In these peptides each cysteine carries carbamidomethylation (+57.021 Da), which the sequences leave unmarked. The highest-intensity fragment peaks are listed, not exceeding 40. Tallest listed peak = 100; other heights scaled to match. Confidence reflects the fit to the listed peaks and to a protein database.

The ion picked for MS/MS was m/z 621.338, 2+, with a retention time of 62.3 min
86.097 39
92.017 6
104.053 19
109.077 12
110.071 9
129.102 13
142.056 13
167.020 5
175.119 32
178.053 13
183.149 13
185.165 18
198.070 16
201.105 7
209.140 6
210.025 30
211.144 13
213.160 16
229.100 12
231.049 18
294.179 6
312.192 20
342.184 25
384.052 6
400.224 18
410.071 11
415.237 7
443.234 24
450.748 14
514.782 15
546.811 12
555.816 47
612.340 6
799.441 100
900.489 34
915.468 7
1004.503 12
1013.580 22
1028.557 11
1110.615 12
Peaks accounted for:
* 175.119 = y1
* 799.441 = y7
* 400.224 = y7(2+)
* 900.489 = y8
* 450.748 = y8(2+)
* 1013.580 = y9
* 555.816 = y10(2+)
* 229.100 = b2
* 342.184 = b3
* 443.234 = b4
* 546.811 = y10-H2O(2+)
* 201.105 = a2
* 415.237 = a4
* 183.149 = internal-PL-CO
* 211.144 = internal-PL
* 294.179 = internal-PLT-H2O
* 312.192 = internal-PLT
* 86.097 = Imm-L/I
* 104.053 = Imm-M
Leading candidate: MPLTPNGKLDR
Estimated confidence: 50%
Alternatives: MPLTPNGKIDR 50%
Measured neutral mass: 1240.661 Da

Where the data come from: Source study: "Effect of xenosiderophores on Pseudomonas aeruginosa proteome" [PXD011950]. Source organism: Pseudomonas aeruginosa PAO1. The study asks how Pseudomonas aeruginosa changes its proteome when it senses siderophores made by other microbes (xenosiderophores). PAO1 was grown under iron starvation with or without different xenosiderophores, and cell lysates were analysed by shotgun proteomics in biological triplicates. Sample details: strain: PAO1; material: cell lysate; medium: iron-starvation medium. Digestion: trypsin. Mass spectrometer: Q Exactive.